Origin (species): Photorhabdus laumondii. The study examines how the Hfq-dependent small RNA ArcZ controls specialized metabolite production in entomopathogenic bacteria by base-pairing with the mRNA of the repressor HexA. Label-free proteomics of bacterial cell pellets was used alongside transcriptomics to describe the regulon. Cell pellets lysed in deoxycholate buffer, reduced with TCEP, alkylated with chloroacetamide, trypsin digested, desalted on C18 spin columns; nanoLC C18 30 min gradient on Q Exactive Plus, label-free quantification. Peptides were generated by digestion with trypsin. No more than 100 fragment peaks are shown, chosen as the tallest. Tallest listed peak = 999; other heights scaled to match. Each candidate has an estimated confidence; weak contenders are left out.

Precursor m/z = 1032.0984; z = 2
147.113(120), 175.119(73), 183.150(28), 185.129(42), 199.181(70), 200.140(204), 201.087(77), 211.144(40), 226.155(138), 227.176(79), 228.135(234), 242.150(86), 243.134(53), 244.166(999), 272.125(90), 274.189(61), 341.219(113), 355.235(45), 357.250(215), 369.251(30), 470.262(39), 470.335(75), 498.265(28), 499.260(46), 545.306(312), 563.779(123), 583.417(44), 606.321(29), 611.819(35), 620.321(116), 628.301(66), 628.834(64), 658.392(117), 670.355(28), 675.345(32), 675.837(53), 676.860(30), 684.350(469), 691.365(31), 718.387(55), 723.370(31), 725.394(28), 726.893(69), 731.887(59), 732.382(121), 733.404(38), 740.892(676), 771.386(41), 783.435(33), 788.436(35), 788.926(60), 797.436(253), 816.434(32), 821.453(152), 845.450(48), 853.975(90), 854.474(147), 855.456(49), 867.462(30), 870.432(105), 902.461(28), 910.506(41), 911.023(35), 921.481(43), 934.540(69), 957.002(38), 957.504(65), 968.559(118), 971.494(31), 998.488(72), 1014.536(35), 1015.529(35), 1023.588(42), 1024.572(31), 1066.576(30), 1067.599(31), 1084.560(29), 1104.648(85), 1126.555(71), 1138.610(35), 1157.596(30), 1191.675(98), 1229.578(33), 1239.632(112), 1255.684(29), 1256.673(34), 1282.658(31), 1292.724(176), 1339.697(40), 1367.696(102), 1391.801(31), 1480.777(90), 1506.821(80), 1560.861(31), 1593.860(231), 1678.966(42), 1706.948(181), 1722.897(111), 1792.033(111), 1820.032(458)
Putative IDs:
1. VRNEELEQQLQLLLLPK, 99%
Modifications: none
Formula: C92H159N25O28
Monoisotopic mass: 2062.1786 Da
Cleavages seen: 12 of 16
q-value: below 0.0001
Protein: Peptide chain release factor 1 (prfA, Q7N586)
Protein's organism: Photorhabdus laumondii
Neutral mass: 2062.182 Da
Order not fixed by the main ion series: V1-E4, L6-E7
Peaks accounted for: {"y2": 244.166, "b12²⁺": 740.892, "b11²⁺": 684.350, "b15": 1820.032, "b13²⁺": 797.436, "b13": 1593.860, "y3": 357.250, "b14": 1706.948, "b14²⁺ 13C": 854.474, "y2-H2O": 226.155, "b9²⁺": 563.779, "b12-NH3²⁺": 732.382, "y1": 147.113, "b10²⁺": 620.321, "b10": 1239.632, "a15": 1792.033, "b7": 870.432, "b11": 1367.696, "b14²⁺": 853.975, "b12": 1480.777, "internal-QL": 242.150, "internal-LL": 227.176, "y4": 470.335, "b8": 998.488, "b9": 1126.555, "internal-LL-CO": 199.181, "b5": 628.301, "b13-NH3²⁺": 788.926, "b12-H2O²⁺": 731.887, "internal-EL": 243.134, "b11-NH3²⁺": 675.837, "b4": 499.260, "internal-LQL": 355.235, "y5": 583.417, "p-NH3²⁺": 1023.588, "a14": 1678.966, "a11": 1339.697, "internal-LP": 211.144, "b13-H2O²⁺": 788.436, "b11-H2O²⁺": 675.345, "internal-LP-CO": 183.150, "internal-QQLQ": 498.265}